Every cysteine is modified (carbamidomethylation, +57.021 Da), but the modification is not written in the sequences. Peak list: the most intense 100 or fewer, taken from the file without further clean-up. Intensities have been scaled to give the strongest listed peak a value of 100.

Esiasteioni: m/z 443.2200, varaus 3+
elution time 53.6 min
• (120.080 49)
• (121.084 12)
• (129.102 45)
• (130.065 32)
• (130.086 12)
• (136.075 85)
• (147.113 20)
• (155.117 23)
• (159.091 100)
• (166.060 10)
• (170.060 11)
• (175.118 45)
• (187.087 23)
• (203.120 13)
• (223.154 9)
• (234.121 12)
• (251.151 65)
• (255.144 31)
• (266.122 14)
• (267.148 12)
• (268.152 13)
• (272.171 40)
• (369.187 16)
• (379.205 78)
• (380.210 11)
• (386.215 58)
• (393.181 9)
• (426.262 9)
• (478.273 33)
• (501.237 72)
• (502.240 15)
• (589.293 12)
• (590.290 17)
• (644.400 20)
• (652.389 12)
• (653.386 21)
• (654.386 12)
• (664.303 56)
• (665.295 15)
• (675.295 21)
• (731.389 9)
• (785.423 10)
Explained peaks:
y_1 +R: 175.118
y_2 +P: 272.171
y_3 +N: 386.215
y_4 +D: 501.237
y_5 +Y: 664.303
b_2 +LH: 251.151
b_3 +Q: 379.205
b_4 +V: 478.273
y_2-NH3: 255.144
y_3-NH3: 369.187
a_2: 223.154
internal HQ: 266.122
Y immonium: 136.075
W immonium: 159.091
b_3 isotope: 380.210
y_4 isotope: 502.240
Plausible peptides:
1) LHQVWYDNPR (confidence 99%)
Molecular formula: C61H86N18O16 | Calculated mass: 1326.6469 Da | Share of listed intensity explained: 62% | Bonds covered: 8 of 9 | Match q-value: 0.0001 | Organism: Rattus norvegicus | Observed mass: 1326.638 Da | Residues whose order the peaks leave open: L1-H2

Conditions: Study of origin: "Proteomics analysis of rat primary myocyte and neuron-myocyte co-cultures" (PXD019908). The sample comes from Rattus norvegicus. Peptides were produced with trypsin as the protease. Measurements were performed with Q Exactive as the instrument.